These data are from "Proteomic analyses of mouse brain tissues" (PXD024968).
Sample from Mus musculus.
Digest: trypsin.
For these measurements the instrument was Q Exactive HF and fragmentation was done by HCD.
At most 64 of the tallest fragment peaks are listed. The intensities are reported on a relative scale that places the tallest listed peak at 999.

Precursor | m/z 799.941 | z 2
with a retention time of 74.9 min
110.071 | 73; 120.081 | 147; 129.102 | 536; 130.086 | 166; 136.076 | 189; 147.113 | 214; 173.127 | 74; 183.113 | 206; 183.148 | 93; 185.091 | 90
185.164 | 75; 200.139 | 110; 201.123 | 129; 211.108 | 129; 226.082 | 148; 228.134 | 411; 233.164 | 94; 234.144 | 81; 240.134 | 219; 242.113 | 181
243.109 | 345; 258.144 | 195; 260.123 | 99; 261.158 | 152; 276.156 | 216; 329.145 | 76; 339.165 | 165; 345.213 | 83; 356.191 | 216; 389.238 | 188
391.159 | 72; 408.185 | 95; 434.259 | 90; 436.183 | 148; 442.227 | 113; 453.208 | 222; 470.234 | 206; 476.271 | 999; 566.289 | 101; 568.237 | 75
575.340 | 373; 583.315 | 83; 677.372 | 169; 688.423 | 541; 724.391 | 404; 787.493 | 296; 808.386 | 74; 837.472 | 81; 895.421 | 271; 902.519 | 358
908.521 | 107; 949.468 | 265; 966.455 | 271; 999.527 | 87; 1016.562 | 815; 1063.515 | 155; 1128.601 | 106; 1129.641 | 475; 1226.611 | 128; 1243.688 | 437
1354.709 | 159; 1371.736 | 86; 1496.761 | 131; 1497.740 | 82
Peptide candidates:
1. LNQNLNDVLVSLEK, probability 99%
Chemical formula: C69H119N19O24
Explained intensity: 68%
Protein match: Myc box-dependent-interacting protein 1 (Bin1, O08539)
Residues: 259-272
Species: Mus musculus
Observed mass: 1597.867 Da
Fragment matches: y(1) 147.113; y(2) 276.156; y(3) 389.238; y(4) 476.271; y(5) 575.340; y(6) 688.423; y(7) 787.493; y(8) 902.519; y(9) 1016.562; y(10) 1129.641; y(11) 1243.688; y(12) 1371.736; b(2) 228.134; b(3) 356.191; b(4) 470.234; b(5) 583.315; y(1)-H2O 129.102; y(1)-NH3 130.086; y(2)-H2O 258.144; y(9)-NH3 999.527; y(12)-NH3 1354.709; y(12)-H2O 2+ 677.372; b(2)-NH3 211.108; b(3)-NH3 339.165; b(4)-NH3 453.208; b(5)-NH3 566.289; a(2) 200.139; SL-CO internal 173.127; SL-H2O internal 183.113; SL internal 201.123; NQ internal 243.109; NDV internal 329.145; LNDV internal 442.227
Probably mixed in: EKSELKMEIDDLASNMETVSK (3+), giving y(2) 234.144; y(4) 434.259; y(7) 808.386; y(8) 895.421; y(9) 966.455